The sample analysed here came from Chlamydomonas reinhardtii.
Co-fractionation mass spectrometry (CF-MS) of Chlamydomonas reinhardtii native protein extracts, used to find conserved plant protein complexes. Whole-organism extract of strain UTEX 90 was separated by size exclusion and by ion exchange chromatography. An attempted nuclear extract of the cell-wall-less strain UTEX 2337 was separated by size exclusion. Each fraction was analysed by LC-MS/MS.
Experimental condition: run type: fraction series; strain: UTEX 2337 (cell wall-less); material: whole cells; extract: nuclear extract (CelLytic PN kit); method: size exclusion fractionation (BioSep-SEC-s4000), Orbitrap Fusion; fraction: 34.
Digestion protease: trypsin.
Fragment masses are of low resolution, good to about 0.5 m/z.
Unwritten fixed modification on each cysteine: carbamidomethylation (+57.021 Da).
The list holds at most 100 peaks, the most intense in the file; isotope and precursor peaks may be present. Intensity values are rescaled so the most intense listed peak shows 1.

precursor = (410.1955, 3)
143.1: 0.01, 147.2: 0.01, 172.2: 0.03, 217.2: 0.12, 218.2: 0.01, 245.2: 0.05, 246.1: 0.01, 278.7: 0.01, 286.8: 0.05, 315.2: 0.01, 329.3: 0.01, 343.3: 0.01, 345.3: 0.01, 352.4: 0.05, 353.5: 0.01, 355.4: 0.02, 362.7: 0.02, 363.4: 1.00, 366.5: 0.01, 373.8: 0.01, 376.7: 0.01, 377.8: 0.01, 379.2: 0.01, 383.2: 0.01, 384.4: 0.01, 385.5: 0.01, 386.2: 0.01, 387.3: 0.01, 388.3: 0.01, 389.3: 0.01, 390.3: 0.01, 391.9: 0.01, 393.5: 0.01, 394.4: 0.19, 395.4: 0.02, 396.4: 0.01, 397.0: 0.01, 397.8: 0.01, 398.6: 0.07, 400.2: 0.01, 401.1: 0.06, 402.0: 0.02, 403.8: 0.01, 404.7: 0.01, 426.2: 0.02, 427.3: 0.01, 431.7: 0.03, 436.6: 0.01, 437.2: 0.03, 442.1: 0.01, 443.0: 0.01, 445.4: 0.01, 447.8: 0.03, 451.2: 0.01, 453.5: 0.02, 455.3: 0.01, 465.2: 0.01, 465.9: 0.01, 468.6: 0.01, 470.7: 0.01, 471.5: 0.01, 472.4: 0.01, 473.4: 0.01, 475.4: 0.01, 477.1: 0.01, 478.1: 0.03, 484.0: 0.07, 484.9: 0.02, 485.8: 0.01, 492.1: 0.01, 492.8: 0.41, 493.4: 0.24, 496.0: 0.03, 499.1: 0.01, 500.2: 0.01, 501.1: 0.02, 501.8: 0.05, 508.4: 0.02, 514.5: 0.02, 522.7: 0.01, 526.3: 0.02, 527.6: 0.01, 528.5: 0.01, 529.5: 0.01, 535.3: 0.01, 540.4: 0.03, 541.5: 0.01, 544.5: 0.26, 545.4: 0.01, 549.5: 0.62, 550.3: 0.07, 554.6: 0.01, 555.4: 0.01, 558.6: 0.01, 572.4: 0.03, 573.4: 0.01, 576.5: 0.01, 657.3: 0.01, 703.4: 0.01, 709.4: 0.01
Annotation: 572.4 (y5+), 286.8 (y5++), 355.4 (y6++ +H), 492.8 (y8++ +CD), 549.5 (y9++ +L), 245.2 (b2+ +ML), 217.2 (a2+), 573.4 (y5+ M+1)
Putative IDs:
- MLCDHPNTIK (99%)
Theoretical neutral mass: 1227.5740 Da
Precursor error: -7.6 ppm
Cleavages seen: 4 of 9
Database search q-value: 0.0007
Taxon: Chlamydomonas reinhardtii
Precursor neutral mass: 1227.565 Da